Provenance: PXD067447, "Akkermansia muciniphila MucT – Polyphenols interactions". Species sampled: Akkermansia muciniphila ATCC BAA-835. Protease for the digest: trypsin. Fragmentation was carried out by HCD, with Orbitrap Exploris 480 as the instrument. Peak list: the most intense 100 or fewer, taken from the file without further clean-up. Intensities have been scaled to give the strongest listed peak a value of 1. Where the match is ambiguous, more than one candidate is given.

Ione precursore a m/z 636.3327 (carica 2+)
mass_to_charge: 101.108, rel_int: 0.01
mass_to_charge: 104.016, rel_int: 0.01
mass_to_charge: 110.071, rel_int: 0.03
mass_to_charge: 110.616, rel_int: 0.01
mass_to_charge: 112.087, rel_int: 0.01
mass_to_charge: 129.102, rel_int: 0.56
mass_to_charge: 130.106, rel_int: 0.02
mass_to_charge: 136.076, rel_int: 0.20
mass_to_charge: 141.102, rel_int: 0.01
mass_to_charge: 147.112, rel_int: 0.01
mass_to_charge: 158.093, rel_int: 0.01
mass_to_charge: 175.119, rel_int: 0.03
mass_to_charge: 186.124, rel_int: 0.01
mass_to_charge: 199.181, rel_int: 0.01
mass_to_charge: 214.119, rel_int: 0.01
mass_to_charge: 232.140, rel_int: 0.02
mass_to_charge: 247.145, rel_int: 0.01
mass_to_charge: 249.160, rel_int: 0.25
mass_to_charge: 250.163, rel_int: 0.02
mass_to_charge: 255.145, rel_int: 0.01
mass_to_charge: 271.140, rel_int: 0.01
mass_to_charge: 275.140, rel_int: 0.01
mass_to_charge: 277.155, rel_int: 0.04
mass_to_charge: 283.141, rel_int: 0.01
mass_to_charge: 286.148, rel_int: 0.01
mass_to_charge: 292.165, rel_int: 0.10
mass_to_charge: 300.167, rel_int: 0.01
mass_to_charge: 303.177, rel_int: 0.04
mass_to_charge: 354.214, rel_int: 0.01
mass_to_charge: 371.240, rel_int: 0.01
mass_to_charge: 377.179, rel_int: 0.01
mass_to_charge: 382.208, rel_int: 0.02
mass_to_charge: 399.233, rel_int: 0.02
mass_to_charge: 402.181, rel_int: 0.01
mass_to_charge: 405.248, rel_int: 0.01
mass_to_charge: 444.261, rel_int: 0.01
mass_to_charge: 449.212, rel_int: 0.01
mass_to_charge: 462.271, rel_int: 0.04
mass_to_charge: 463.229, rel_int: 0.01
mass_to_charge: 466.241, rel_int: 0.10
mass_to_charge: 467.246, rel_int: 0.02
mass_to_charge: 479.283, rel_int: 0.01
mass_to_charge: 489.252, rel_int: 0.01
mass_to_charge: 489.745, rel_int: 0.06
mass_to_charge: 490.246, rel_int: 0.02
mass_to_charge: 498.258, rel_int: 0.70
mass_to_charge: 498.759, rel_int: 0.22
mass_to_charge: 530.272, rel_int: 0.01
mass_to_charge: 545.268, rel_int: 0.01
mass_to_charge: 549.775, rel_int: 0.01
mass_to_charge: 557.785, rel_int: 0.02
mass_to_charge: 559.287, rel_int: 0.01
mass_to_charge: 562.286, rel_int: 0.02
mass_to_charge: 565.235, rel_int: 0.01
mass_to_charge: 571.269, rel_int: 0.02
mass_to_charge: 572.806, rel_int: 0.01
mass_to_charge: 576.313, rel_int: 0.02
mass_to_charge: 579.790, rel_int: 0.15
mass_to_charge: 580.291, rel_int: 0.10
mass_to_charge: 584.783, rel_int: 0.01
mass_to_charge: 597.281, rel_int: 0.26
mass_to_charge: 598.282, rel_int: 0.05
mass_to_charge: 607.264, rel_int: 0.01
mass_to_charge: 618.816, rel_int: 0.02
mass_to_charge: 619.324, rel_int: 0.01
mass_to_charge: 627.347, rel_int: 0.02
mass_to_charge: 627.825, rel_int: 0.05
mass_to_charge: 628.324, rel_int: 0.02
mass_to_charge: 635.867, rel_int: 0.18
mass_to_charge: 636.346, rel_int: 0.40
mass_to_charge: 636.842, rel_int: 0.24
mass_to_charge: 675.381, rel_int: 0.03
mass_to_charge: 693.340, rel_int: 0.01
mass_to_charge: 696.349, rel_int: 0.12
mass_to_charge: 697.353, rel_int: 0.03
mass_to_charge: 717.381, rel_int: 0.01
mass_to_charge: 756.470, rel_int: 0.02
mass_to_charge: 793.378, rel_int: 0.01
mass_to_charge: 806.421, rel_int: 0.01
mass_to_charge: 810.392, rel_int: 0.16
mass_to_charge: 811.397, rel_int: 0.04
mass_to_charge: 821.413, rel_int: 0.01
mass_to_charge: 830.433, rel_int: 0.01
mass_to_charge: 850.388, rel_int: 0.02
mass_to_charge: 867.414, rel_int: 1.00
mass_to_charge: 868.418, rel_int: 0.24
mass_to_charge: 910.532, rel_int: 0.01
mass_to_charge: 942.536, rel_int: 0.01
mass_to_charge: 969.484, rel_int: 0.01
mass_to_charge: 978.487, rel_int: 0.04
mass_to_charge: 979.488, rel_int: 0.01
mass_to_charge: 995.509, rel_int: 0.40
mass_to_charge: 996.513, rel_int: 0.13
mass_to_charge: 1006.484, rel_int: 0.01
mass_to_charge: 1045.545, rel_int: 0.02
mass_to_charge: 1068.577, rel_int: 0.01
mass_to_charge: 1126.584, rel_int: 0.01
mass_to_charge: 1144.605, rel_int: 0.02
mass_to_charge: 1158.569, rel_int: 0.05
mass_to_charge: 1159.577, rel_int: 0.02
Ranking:
  LYKGNVMYAGR: 99%
Modified residues: none
Molecular formula: C57H90N16O15S
Monoisotopic mass: 1270.6492 Da
Precursor error: +1.3 ppm
Intensity explained: 71%
Cleavages seen: 10 of 10
Protein: Argininosuccinate synthase (argG, B2UP27)
Species: Akkermansia muciniphila
Measured neutral mass: 1270.651 Da
Order taken from the database: none
Peak labels:
101.108 imm(K)
112.087 imm(R-NH3)
136.076 imm(Y)
158.093 y1-NH3
175.119 y1
186.124 int. KG
214.119 int. NV
232.140 y2
249.160 a2
250.163 a2 13C
271.140 int. GNV
277.155 b2
286.148 y3-NH3
292.165 int. YK
300.167 int. KGN
303.177 y3
399.233 int. KGNV
402.181 int. GNVM
405.248 b3
444.261 b4-H2O
449.212 y4-NH3
462.271 b4
463.229 int. YKGN
466.241 y4
467.246 y4 13C
489.745 y9-NH3²⁺
490.246 y9-NH3²⁺ 13C
498.258 y9²⁺
498.759 y9²⁺ 13C
559.287 b5-NH3
576.313 b5
579.790 y10²⁺
580.291 y10²⁺ 13C
597.281 y5
598.282 y5 13C
675.381 b6
696.349 y6
697.353 y6 13C
806.421 b7
810.392 y7
811.397 y7 13C
850.388 y8-NH3
867.414 y8
868.418 y8 13C
969.484 b8
978.487 y9-NH3
979.488 y9-NH3 13C
995.509 y9
996.513 y9 13C
1158.569 y10
1159.577 y10 13C